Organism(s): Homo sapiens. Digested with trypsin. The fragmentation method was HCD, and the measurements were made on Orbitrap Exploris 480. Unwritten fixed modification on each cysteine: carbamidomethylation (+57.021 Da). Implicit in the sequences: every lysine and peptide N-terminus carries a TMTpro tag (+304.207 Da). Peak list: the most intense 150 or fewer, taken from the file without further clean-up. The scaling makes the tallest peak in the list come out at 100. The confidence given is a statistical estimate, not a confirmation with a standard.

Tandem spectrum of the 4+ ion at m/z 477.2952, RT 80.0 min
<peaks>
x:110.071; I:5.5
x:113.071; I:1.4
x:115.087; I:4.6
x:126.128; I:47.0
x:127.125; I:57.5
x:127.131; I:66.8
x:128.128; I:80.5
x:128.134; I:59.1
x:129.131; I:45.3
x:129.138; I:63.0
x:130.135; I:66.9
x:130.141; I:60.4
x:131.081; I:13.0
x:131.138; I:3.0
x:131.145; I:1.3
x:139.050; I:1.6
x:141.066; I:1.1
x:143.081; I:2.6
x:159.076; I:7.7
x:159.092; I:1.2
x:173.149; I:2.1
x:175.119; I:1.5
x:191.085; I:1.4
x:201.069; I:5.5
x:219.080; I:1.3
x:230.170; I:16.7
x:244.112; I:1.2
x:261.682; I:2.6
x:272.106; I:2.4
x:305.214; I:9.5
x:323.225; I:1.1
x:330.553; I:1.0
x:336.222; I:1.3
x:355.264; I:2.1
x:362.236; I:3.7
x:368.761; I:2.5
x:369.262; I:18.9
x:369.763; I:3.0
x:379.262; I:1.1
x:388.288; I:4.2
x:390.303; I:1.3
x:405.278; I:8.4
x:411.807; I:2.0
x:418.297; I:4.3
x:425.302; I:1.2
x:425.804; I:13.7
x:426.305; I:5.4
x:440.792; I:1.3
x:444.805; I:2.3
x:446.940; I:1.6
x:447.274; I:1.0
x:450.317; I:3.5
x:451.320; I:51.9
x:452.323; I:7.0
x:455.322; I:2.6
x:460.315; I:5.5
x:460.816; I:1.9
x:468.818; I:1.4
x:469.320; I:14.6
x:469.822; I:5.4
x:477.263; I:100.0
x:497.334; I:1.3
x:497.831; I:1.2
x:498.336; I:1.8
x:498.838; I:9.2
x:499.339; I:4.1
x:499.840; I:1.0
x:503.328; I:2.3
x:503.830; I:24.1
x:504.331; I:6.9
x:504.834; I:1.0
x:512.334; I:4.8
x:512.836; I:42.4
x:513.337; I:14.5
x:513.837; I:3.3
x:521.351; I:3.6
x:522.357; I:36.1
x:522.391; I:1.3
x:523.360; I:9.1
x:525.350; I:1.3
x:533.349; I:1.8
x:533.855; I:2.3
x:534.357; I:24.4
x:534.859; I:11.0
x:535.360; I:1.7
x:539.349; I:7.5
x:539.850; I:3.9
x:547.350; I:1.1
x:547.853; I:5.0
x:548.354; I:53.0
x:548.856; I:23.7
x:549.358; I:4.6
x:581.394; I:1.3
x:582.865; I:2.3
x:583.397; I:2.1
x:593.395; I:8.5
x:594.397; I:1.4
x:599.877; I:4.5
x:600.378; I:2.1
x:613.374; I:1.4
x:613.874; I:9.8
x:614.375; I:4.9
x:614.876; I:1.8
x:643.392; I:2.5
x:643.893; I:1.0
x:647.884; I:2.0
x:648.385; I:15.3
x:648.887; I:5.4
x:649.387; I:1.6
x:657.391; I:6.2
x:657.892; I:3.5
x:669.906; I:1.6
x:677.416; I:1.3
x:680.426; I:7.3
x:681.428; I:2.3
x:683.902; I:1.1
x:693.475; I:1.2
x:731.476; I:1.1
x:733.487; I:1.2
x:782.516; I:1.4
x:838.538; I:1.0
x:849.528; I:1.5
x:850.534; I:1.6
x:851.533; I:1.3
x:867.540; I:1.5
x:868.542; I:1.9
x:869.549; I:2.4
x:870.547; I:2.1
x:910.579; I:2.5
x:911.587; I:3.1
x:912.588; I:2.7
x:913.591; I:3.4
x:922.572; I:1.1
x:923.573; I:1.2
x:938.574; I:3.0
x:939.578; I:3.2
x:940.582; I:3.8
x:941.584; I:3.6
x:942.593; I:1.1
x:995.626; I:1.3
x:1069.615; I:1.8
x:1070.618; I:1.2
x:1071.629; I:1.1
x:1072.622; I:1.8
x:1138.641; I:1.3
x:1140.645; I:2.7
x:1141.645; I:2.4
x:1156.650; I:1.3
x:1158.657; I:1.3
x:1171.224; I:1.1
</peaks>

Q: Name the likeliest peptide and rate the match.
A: KLSSAMSAAK 0.99

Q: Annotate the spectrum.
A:
- y1, 451.320
- y2, 522.357
- y2(2+), 261.682
- y3, 593.395
- y4, 680.426
- b1(2+), 369.262
- b2(2+), 425.804
- b3(2+), 469.320
- b4(2+), 512.836
- b5(2+), 548.354
- b6(2+), 613.874
- b7(2+), 657.391
- b3-18(2+), 460.315
- b4-18(2+), 503.830
- b5-18(2+), 539.349
- b7-18(2+), 648.385
- b8-18(2+), 683.902
- int. AA-28, 115.087
- int. SA-28, 131.081
- int. SA-18, 141.066
- int. AA, 143.081
- int. SA, 159.076
- int. MS-28, 191.085
- int. MS-18, 201.069
- int. MS, 219.080
- intact tag, 305.214
- reporter, 126.128
- reporter, 127.125
- reporter, 127.131
- reporter, 128.128
- reporter, 128.134
- reporter, 129.131
- reporter, 129.138
- reporter, 130.135
- reporter, 130.141
- reporter, 131.138
- reporter, 131.145
- b1(2+) M+1, 369.763
- b2(2+) M+1, 426.305
- y1 M+1, 452.323
- b3-18(2+) M+1, 460.816
- b3(2+) M+1, 469.822
- b4-18(2+) M+1, 504.331
- b4-18(2+) M+2, 504.834
- b4(2+) M+1, 513.337
- b4(2+) M+2, 513.837
- y2 M+1, 523.360
- b5-18(2+) M+1, 539.850
- b5(2+) M+1, 548.856
- b5(2+) M+2, 549.358
- y3 M+1, 594.397
- b6(2+) M+1, 614.375
- b6(2+) M+2, 614.876
- b7-18(2+) M+1, 648.887
- b7-18(2+) M+2, 649.387
- b7(2+) M+1, 657.892
- y4 M+1, 681.428

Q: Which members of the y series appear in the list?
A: y1, y2, y3 and y4.

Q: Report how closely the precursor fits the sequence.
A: From the calculated m/z, 477.2958, an error of -1.2 ppm follows.